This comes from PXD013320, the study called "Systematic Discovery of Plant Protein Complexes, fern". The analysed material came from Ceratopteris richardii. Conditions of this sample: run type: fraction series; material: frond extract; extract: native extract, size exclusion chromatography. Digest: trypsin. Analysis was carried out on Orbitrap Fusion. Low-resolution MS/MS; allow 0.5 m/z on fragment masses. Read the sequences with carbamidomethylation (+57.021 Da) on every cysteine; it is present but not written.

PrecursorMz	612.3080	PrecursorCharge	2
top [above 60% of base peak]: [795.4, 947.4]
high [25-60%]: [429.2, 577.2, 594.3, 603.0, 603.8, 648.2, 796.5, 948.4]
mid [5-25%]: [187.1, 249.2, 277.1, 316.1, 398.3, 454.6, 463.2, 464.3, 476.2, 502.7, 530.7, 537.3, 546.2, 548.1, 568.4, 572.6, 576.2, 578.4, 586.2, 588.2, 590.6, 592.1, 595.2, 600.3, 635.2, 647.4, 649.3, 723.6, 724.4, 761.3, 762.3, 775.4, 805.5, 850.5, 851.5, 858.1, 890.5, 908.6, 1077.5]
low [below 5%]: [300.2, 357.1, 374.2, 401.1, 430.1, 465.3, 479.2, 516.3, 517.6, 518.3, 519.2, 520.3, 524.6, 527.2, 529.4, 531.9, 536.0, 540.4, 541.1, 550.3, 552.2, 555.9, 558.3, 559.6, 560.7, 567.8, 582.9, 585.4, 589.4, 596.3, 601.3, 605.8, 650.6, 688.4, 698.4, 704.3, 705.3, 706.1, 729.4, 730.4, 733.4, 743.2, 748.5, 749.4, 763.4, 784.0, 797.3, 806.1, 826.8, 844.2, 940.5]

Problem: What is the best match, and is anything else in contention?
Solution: YLGEIATWDR (prob. 99%)

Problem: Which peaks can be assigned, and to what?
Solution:
  249.2 a2
  277.1 b2
  316.1 b3-H2O
  463.2 b4
  476.2 y3
  558.3 b5-H2O
  576.2 b5
  577.2 y4
  578.4 y4 iso1
  603.0 precursor-H2O++
  647.4 b6
  648.2 y5
  649.3 y5 iso1
  761.3 y6
  762.3 y6 iso1
  947.4 y8
  948.4 y8 iso1

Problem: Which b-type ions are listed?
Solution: b2, b4, b5 and b6.

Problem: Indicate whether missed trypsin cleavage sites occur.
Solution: No missed sites.

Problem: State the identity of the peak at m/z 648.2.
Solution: You are looking at y5 at m/z 648.2, which corresponds to the last 5 residues (ATWDR), charge 1+.

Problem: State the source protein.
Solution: threonine--tRNA ligase (KP509_13G009700, A0A8T2TF66), residues 530 to 539.